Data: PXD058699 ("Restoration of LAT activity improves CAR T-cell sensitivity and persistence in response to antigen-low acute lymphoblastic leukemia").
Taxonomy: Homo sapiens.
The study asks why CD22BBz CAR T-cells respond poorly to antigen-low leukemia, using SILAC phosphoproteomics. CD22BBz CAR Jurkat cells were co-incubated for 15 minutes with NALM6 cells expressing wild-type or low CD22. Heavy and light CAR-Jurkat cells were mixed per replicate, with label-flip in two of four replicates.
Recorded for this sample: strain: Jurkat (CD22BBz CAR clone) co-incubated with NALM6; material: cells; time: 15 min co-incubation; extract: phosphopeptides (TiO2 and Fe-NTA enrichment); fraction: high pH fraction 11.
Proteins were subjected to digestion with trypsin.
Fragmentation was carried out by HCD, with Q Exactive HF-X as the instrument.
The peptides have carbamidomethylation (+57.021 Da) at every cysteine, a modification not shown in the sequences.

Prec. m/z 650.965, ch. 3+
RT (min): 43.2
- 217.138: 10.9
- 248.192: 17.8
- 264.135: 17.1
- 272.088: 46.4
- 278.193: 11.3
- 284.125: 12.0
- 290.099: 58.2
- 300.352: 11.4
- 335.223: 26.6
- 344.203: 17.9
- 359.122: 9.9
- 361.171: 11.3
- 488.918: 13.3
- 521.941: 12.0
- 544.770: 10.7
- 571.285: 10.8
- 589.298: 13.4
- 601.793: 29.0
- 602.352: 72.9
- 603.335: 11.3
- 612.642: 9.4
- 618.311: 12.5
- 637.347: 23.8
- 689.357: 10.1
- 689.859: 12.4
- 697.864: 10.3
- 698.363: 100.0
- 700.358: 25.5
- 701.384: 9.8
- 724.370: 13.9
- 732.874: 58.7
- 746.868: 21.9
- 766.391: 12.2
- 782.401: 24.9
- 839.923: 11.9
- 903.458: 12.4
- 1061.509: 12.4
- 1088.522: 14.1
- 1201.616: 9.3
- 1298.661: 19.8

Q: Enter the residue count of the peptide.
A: Its length is 19 residues.

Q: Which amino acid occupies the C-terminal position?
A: Lysine (K).

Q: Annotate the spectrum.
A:
335.223	y3 +PSK[Label:2H(4)]
637.347	y7
766.391	y8 +E
903.458	y9 +H
1088.522	y11 +GQ
544.770	y11++
1201.616	y12 +L
1298.661	y13 +P
698.363	y14++ +P
290.099	b3 +SSD
689.357	y14-H2O++
732.874	y15-H3PO4++
839.923	y17-H3PO4++
272.088	b3-H2O
618.311	precursor-H3PO4+++
689.859	y14-H2O++ isotope

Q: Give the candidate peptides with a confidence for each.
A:
#1 SSDVS[Phospho]PPLGQHETGGSPSK[Label:2H(4)] | confident, 99%

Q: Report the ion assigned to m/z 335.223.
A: The peak at m/z 335.223 belongs to y3, i.e. the last 3 residues (PSK), charge 1+.

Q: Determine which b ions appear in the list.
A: b3.